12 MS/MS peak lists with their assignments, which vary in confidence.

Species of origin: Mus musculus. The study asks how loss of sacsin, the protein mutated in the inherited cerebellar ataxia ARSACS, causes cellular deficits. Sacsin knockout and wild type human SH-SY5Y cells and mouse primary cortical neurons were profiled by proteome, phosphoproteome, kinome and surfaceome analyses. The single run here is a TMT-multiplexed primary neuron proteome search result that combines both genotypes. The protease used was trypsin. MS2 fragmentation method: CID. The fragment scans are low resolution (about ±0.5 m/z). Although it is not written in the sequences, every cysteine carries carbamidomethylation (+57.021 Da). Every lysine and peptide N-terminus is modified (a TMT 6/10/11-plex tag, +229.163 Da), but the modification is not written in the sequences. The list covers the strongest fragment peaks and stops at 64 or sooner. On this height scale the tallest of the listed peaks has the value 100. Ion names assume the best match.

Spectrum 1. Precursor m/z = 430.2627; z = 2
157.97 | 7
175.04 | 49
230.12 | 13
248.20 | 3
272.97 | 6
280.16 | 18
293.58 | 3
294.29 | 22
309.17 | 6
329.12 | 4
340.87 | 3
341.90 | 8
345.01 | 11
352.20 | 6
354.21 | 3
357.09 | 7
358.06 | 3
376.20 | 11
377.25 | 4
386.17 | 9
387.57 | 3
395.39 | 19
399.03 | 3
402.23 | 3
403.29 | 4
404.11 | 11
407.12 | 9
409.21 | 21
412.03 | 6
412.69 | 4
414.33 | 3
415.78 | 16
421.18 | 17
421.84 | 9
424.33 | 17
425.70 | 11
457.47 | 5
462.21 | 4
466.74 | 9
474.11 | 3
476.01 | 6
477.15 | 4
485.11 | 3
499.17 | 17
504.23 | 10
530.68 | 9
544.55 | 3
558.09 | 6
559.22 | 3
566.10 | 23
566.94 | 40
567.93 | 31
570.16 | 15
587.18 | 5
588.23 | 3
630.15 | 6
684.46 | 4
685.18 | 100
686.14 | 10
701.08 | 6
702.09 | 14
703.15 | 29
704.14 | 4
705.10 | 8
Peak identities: nothing assigned
Top candidate: unidentified

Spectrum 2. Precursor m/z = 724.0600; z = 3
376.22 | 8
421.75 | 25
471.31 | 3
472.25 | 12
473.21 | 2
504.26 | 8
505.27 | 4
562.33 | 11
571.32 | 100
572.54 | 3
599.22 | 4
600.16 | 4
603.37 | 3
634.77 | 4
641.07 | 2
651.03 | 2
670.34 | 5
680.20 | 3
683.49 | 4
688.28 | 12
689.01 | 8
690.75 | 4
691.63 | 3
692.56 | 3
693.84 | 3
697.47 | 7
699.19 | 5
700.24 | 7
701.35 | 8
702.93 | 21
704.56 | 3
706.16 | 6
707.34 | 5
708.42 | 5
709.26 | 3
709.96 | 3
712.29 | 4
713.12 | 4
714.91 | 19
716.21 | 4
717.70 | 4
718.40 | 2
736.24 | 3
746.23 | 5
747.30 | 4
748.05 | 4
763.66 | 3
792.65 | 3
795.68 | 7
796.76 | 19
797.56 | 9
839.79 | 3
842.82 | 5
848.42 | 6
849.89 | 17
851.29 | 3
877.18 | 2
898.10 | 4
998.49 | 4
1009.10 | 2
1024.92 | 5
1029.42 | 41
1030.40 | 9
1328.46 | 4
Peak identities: 472.25: y4, 421.75: y7²⁺, 571.32: y10²⁺, 736.24: y14²⁺, 1029.42: b9, 1328.46: b12, 849.89: b15²⁺, 998.49: b18²⁺, 562.33: y10-H2O²⁺ or y16³⁺, 473.21: y4 M+1, 1030.40: b9 M+1
Top candidate: GLSVLGASDPSDVRDSPLR
Conf.: 45%
Close rivals: none of these [55%]

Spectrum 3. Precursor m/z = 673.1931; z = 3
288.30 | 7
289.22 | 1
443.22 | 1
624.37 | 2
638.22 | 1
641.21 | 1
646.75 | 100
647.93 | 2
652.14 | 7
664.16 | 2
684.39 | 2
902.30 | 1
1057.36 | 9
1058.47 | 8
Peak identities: nothing assigned
Top candidate: unknown

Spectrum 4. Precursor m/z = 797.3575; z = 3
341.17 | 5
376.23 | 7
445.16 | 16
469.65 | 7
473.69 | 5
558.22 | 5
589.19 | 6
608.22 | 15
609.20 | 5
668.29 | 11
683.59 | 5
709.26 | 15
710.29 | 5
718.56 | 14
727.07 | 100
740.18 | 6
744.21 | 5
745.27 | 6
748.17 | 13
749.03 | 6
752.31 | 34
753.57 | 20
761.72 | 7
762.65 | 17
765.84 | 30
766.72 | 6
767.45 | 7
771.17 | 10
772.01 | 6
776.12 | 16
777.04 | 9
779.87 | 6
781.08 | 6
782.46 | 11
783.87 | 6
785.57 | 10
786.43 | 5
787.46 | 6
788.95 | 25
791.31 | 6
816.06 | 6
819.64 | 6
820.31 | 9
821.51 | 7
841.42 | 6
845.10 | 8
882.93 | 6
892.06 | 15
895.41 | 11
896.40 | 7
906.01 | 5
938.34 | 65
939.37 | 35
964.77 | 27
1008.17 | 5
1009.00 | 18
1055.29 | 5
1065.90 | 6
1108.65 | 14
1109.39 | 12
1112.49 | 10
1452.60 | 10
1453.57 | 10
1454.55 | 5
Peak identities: 445.16: y4, 608.22: y5, 709.26: y6, 895.41: y7, 1055.29: y8, 1112.49: y9, 1452.60: y12, 727.07: y12²⁺, 820.31: y13²⁺, 589.19: b3, 752.31: b4, 938.34: b5, 668.29: b9²⁺, 748.17: b10²⁺, 841.42: b11²⁺, 892.06: b12²⁺, 1108.65: b16²⁺, 882.93: b12-H2O²⁺, 791.31: parent-H2O³⁺, 609.20: y5 M+1, 710.29: y6 M+1, 896.40: y7 M+1, 939.37: b5 M+1, 1453.57: y12 M+1
Top candidate: CAQYWPDQGCWTYGNVR
Conf.: 99%
Close rivals: nothing close
Matched intensity: 53% | Organism: Mus musculus | Order not shown by the fragments: C1-Q3, P6-Q8, G14-V16

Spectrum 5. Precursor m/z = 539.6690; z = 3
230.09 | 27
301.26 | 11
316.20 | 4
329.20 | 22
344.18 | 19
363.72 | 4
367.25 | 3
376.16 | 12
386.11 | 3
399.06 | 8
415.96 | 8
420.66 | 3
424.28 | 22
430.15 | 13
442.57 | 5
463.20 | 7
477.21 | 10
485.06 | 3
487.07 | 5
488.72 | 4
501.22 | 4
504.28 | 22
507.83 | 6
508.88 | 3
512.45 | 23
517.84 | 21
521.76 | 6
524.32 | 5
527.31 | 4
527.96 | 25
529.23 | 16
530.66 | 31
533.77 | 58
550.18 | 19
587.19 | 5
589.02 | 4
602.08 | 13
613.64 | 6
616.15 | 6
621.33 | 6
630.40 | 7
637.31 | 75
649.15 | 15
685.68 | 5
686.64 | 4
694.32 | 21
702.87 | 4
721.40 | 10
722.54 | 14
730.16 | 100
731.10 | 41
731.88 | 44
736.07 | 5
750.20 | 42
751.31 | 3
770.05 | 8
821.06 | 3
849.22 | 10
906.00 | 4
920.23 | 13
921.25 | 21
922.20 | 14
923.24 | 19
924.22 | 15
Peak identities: 376.16: y1, 488.72: y4²⁺, 589.02: y6²⁺, 637.31: y7²⁺, 344.18: b1, 621.33: b7²⁺, 316.20: a1, 424.28: b2-NH3 or y3²⁺, 533.77: parent-H2O³⁺
Top candidate: NPSLENKK
Conf.: 95%
Close rivals: nothing close
Matched intensity: 21% | Organism: Mus musculus | Order not shown by the fragments: S3-L4, E5-K7

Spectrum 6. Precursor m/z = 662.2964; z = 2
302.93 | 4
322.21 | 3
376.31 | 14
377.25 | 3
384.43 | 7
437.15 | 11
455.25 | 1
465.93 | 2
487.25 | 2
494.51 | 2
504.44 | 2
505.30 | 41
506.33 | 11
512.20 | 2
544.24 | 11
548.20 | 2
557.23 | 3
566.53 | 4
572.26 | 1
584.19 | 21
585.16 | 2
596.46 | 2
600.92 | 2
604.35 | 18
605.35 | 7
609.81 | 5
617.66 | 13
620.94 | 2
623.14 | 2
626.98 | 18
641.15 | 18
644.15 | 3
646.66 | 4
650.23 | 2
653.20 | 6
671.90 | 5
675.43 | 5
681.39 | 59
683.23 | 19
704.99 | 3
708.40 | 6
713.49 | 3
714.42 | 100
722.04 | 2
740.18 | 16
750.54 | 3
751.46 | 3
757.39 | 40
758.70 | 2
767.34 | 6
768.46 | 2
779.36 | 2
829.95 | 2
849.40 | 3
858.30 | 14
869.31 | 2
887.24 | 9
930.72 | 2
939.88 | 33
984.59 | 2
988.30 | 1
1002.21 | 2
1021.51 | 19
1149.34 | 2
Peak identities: nothing assigned
Top candidate: no reliable match

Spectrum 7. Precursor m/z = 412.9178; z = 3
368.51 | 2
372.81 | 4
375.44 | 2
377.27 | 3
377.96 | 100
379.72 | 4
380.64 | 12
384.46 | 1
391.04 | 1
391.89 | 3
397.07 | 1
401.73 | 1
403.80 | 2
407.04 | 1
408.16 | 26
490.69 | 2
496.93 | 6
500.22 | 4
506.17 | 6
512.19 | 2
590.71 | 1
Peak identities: nothing assigned
Top candidate: no reliable match

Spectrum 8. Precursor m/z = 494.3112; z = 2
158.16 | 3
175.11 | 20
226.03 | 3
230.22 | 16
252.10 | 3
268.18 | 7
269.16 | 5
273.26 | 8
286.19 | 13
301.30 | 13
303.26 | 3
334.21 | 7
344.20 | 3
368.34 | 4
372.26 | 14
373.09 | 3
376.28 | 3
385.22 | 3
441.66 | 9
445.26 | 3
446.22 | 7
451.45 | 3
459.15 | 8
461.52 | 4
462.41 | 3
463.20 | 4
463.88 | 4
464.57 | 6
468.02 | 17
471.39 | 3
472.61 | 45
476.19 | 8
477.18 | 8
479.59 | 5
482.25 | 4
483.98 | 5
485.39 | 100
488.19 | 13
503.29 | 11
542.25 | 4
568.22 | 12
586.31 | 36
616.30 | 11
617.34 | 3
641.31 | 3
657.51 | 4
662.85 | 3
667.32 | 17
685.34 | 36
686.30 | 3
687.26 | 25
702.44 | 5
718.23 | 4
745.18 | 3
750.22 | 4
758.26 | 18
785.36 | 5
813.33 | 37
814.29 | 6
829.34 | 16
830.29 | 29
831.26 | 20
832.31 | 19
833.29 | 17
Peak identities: 175.11: y1, 303.26: y2, 503.29: y4, 616.30: y5, 687.26: y6, 301.30: b1, 372.26: b2, 586.31: b4, 685.34: b5, 813.33: b6, 286.19: y2-NH3, 385.22: y3-NH3, 568.22: b4-H2O, 667.32: b5-H2O, 273.26: a1, 373.09: b2 M+1, 617.34: y5 M+1, 686.30: b5 M+1, 814.29: b6 M+1
Top candidate: AAITVQR
Conf.: 80%
Close rivals: none of these [20%]

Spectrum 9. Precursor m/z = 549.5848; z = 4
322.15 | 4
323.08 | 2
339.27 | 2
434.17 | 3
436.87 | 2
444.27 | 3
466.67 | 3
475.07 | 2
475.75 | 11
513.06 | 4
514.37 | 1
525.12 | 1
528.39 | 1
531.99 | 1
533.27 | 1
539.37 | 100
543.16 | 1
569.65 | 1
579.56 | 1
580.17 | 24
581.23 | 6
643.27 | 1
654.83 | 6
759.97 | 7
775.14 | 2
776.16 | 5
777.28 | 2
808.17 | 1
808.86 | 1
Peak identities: 654.83: y7²⁺, 539.37: y10³⁺, 580.17: b4, 444.27: b7²⁺, 581.23: b4 M+1
Top candidate: GPPVPPLPKVT[+79.9663]PTK
Conf.: 80%
Close rivals: GPPVPPLPKVTPT[+79.9663]K [10%]; none of these [10%]

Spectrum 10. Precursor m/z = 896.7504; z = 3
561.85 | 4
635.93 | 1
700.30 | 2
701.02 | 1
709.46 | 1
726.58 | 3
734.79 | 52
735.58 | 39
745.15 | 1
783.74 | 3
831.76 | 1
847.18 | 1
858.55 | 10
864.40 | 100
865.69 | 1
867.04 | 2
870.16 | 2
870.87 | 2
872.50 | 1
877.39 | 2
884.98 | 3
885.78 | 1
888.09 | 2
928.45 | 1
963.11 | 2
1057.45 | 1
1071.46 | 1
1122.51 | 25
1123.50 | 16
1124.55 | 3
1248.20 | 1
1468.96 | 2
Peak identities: 1122.51: y10, 561.85: y10²⁺, 700.30: b10²⁺, 1468.96: b11-H3PO4, 734.79: b11-H3PO4²⁺, 864.40: parent-H3PO4³⁺, 1123.50: y10 M+1
Top candidate: CENTPLIGRES[+79.9663]PPPSYTSSMR
Conf.: 80%
Close rivals: none of these [20%]

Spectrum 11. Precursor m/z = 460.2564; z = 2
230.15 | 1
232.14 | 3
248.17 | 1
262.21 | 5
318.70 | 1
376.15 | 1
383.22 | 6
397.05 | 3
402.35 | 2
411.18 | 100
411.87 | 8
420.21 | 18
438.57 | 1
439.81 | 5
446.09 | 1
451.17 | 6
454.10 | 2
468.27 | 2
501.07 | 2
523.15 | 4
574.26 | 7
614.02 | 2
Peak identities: nothing assigned
Top candidate: not identified

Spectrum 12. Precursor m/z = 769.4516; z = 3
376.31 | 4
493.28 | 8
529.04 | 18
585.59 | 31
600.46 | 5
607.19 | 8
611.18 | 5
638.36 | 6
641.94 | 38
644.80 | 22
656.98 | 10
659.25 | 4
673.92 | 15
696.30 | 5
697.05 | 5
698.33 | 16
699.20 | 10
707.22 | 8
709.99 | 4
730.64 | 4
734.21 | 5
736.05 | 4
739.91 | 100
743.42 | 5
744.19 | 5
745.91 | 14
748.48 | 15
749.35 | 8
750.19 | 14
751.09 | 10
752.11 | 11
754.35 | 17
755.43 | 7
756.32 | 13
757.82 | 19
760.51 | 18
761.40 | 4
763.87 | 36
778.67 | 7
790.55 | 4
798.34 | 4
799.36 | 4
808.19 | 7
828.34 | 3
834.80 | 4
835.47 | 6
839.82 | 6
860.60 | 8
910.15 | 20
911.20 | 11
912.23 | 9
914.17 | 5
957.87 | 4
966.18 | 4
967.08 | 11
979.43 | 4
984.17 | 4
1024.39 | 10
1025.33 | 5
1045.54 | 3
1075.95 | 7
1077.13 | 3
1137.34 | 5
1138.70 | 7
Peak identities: 611.18: y5, 1024.39: y9, 860.60: y16²⁺, 493.28: b5²⁺, 529.04: b6²⁺, 585.59: b7²⁺, 641.94: b8²⁺, 698.33: b9²⁺, 914.17: b13²⁺, 1025.33: y9 M+1
Top candidate: KLGNNALLLNSVMSAFR
Conf.: 95%
Close rivals: nothing close
Matched intensity: 21% | Organism: Mus musculus | Order not shown by the fragments: L2-N5, N10-V12, S14-R17